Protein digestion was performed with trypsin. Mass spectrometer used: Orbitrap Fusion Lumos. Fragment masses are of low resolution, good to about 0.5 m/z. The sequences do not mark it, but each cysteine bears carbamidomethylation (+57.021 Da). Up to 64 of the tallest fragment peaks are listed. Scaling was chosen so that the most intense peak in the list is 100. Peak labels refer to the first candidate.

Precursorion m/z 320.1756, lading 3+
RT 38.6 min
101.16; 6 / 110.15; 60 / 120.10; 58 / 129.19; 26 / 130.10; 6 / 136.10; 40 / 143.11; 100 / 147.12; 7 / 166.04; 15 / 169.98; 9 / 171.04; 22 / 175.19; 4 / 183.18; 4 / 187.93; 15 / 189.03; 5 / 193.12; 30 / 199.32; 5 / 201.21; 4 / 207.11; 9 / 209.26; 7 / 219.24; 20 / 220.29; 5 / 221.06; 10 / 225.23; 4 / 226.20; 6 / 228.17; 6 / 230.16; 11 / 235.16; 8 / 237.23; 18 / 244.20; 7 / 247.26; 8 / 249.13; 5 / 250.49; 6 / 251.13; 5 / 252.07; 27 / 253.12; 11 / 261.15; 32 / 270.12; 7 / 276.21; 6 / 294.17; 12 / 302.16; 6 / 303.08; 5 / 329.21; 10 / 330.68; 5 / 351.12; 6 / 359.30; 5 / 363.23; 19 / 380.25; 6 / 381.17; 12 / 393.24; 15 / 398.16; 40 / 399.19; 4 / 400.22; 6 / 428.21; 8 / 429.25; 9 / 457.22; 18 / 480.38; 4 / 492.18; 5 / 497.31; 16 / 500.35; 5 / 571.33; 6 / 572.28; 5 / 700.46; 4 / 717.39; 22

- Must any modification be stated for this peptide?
  No, none to report.

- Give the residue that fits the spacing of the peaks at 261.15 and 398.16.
  The match is histidine (H): gap 137.01, residue mass 137.06.

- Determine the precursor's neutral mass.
  Applying (m/z − 1.00728) × 3 yields 957.505 Da.

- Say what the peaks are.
  y_1 147.12 | y_2 261.15 | y_3 398.16 | y_4 497.31 | y_4²⁺ 249.13 | y_5²⁺ 330.68 | y_5³⁺ 221.06 | y_6 717.39 | y_6²⁺ 359.30 | b_2 129.19 | y_3-H2O 380.25 | y_3-NH3 381.17 | a_2 101.16 | Imm-H 110.15 | Imm-Y 136.10 | y_3 M+1 399.19

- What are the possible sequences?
  #1 AGLGYVHNK, 99%

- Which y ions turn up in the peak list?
  y1, y2, y3, y4, y5 and y6.

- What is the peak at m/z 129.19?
  m/z 129.19 = b_2; the first 2 residues (AG), charge 1+.

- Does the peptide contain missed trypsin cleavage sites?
  None were missed.

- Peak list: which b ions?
  b2.